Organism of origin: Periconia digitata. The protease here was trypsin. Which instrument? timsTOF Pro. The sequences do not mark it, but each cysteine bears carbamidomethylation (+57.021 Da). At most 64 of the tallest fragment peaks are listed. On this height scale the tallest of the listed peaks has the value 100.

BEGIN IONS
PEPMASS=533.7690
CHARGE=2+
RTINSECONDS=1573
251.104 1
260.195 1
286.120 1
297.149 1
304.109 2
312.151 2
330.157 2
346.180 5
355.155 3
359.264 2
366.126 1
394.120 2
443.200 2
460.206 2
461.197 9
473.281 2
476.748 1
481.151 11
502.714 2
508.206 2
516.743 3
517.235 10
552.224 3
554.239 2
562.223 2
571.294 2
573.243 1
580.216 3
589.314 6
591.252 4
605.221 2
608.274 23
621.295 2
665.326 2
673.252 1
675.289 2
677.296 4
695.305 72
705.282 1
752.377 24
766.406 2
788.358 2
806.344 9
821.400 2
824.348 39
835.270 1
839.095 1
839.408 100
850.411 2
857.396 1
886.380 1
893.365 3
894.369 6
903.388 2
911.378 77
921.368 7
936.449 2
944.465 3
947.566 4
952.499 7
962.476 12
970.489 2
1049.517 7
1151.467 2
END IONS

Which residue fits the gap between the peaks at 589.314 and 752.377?
Gap 163.063: tyrosine (Y), residue mass 163.063.

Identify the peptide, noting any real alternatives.
1) NLSYDDVLK, 0.99

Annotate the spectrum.
260.195: y2
359.264: y3
589.314: y5
752.377: y6
839.408: y7
952.499: y8
476.748: y8^2
821.400: y7-H2O
461.197: b4-NH3
366.126: int(SYD)
394.120: int(YDD)
481.151: int(SYDD)